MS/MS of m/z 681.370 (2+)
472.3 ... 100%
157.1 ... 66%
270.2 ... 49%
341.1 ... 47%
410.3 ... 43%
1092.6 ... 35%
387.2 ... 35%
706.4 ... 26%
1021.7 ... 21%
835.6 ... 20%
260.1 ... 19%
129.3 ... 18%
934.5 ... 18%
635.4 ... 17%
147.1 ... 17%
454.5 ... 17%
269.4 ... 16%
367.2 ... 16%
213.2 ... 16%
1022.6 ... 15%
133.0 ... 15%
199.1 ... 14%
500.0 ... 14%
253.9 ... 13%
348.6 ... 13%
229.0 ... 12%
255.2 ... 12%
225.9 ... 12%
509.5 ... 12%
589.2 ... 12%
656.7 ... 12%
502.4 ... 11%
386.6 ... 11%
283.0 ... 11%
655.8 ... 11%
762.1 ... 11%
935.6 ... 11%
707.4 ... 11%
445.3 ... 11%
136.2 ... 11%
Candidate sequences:
1) [Carbamyl]-LLASVEAYPDLK: 0.90
Formula: C62H100N14O20
Monoisotopic mass: 1360.7238 Da
Share of listed intensity explained: 67%
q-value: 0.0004
Observed mass: 1360.725 Da
Order not shown by the fragments: P9-D10
Fragment assignments: 147.1 y1, 260.1 y2, 472.3 y4, 635.4 y5, 706.4 y6, 835.6 y7, 934.5 y8, 1021.7 y9, 1092.6 y10, 157.1 b1, 270.2 b2, 341.1 b3, 502.4 y9-H2O 2+, 410.3 b4-H2O, 509.5 b5-H2O, 129.3 a1 or y1-H2O, 136.2 immonium Y, 707.4 y6 isotope, 935.6 y8 isotope, 1022.6 y9 isotope

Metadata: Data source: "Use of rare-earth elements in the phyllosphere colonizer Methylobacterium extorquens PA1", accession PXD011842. Source organism: Methylorubrum extorquens PA1. Sample details: strain: PA1; material: bacterial cells. Proteolysis was carried out with trypsin. Peptides were fragmented with HCD and the spectra were recorded on Orbitrap Fusion. MS2 resolution: low (0.5 m/z tolerance).